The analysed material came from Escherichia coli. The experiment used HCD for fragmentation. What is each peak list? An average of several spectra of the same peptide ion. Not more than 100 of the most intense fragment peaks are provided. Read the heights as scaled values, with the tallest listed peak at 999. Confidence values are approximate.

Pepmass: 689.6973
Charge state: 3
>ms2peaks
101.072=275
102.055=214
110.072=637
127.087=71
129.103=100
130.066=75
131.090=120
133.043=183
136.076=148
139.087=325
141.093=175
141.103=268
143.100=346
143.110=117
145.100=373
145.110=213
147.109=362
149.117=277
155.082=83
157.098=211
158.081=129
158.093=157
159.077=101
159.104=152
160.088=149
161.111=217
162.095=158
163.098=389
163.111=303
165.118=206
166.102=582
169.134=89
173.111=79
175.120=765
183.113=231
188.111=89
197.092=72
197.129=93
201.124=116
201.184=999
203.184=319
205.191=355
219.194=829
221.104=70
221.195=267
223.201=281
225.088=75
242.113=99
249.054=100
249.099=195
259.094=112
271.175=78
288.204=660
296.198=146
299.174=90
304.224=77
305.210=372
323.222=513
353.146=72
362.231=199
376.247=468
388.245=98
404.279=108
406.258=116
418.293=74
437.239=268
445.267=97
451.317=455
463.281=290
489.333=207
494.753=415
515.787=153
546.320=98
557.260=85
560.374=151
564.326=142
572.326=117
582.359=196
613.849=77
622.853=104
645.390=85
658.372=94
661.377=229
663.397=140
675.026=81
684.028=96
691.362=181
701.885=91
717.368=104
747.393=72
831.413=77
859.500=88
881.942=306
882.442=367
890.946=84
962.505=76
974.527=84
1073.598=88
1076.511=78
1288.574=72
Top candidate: [iTRAQ8plex]-TGTVVTTDDRNWELR [near certain]
Formula: C81[13C]7H143N26[15N]O30 | Calculated monoisotopic mass: 2066.0699 Da | Share of listed intensity explained: 24% | Cleavages seen: 9 of 14 | Protein match: AMP nucleosidase (amn, P0AE12) | Position in protein: 372-386 | Species: Escherichia coli | Order taken from the database: V5-D8, N11-E13
Explained peaks: 102.055 -> immonium E | 158.093 -> y1-NH3 | 175.120 -> y1 | 271.175 -> y2-NH3 | 288.204 -> y2 | 305.210 -> tag ion | 406.258 -> b1 | 437.239 -> y6++ | 445.267 -> b2-H2O | 463.281 -> b2 | 494.753 -> y7++ | 546.320 -> b3-H2O | 564.326 -> b3 | 645.390 -> b4-H2O | 663.397 -> b4 | 684.028 -> prec-NH3+++ | 717.368 -> y5 | 831.413 -> y14++ | 881.942 -> b13-NH3++ | 882.442 -> b13-NH3++ iso1 | 1288.574 -> y10-NH3